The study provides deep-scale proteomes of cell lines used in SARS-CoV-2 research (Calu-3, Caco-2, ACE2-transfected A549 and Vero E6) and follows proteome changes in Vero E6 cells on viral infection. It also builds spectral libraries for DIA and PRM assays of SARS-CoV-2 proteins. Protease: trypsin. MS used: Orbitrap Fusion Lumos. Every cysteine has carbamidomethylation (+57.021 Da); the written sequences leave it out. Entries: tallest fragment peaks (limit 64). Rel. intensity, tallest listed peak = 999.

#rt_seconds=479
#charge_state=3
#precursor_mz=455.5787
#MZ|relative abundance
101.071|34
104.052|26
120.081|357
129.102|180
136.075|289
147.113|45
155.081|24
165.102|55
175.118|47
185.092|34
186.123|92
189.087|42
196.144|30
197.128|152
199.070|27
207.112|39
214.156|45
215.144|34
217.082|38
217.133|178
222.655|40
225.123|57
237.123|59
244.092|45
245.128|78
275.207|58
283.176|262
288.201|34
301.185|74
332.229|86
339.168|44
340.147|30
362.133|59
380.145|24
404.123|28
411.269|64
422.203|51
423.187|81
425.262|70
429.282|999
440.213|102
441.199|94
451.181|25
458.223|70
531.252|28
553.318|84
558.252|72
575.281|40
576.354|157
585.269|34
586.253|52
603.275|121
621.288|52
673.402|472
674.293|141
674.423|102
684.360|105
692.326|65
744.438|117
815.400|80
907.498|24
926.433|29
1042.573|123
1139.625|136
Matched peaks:
ion	m/z
y1	147.11
y2	275.21
y3	332.23
y4	429.28
y4^2	215.14
y5	576.35
y6	673.40
y7	744.44
y8	907.50
b4	458.22
b5	621.29
b6	692.33
y1-18	129.10
y4-18	411.27
b2-17	225.12
b3-18	339.17
b3-17	340.15
b4-18	440.21
b4-17	441.20
b5-18	603.28
a1	101.07
a2	214.16
PG internal	155.08
GK internal	186.12
DT-28 internal	189.09
DT-18 internal	199.07
DT internal	217.08
PF-28 internal	217.13
PF internal	245.13
PGK internal	283.18
DTY-18 internal	362.13
DTY internal	380.15
DTYA internal	451.18
imm F	120.08
imm Y	136.08
Putative IDs:
1) QLDTYAPFPGKK (confidence 99%)
Mods: none; Formula: C64H97N15O18; Bond coverage: 8 of 11; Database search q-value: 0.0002; Precursor neutral mass: 1363.714 Da; Order not fixed by the main ion series: Q1-T4
Probably mixed in: FCDQMMQHLR (3+, m/z 455.87): y1 175.12, y2 288.20, y3 425.26, y4 553.32, y5 684.36, y6 815.40